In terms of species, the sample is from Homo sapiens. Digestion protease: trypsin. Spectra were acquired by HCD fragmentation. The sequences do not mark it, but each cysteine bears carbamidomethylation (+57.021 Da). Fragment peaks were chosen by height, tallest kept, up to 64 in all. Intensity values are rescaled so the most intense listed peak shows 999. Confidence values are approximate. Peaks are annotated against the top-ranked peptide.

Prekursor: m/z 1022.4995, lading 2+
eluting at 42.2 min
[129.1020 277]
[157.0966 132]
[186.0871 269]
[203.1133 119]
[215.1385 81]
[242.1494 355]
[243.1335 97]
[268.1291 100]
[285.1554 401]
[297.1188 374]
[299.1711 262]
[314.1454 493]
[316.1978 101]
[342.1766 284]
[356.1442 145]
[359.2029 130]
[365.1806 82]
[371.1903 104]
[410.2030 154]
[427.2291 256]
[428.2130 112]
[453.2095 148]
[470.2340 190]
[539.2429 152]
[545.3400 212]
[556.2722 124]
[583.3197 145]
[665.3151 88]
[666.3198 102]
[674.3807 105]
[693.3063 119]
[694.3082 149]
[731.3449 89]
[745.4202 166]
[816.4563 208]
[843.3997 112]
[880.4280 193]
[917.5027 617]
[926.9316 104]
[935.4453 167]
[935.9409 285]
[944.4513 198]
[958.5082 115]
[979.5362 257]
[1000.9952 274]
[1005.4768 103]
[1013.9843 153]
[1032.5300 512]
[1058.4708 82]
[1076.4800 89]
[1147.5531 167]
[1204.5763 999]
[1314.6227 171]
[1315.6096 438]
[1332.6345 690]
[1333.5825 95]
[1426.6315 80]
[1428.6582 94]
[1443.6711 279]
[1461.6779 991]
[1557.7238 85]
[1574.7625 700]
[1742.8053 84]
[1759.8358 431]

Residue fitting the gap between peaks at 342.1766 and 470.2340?
The distance between the peaks is 128.0574, which fits the residue mass of glutamine (Q), 128.0586.

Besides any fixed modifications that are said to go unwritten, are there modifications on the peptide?
Yes, list carbamylation on the N-terminus.

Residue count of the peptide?
Its length is 18 residues.

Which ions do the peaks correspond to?
545.3400 is y4, 674.3807 is y5 +E, 745.4202 is y6 +A, 816.4563 is y7 +A, 917.5027 is y8 +T, 1032.5300 is y9 +D, 1147.5531 is y10 +D, 1204.5763 is y11 +G, 1332.6345 is y12 +Q, 1461.6779 is y13 +E, 731.3449 is y13++, 1574.7625 is y14 +L, 1759.8358 is y16 +GQ, 880.4280 is y16++, 944.4513 is y17++ +Q, 157.0966 is b1 +(carb)-L, 285.1554 is b2 +Q, 342.1766 is b3 +G, 470.2340 is b4 +Q, 583.3197 is b5 +L, 1314.6227 is y12-H2O, 1315.6096 is y12-NH3, 1443.6711 is y13-H2O, 1557.7238 is y14-NH3, 843.3997 is y15-NH3++, 1742.8053 is y16-NH3, 935.4453 is y17-H2O++, 935.9409 is y17-NH3++, 268.1291 is b2-NH3, 453.2095 is b4-NH3, 129.1020 is a1, 1013.9843 is parent-NH3++, 186.0871 is int(QG), 215.1385 is int(LE-CO), 242.1494 is int(QL), 243.1335 is int(LE), 299.1711 is int(GQL), 314.1454 is int(QGQ), 371.1903 is int(QLE), 427.2291 is int(QGQL), 428.2130 is int(GQLE)

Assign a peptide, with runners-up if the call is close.
* (carb)-LQGQLEQGDDTAAERLEK, almost certain, 99%

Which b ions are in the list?
b1, b2, b3, b4 and b5.

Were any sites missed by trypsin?
1 (after R15).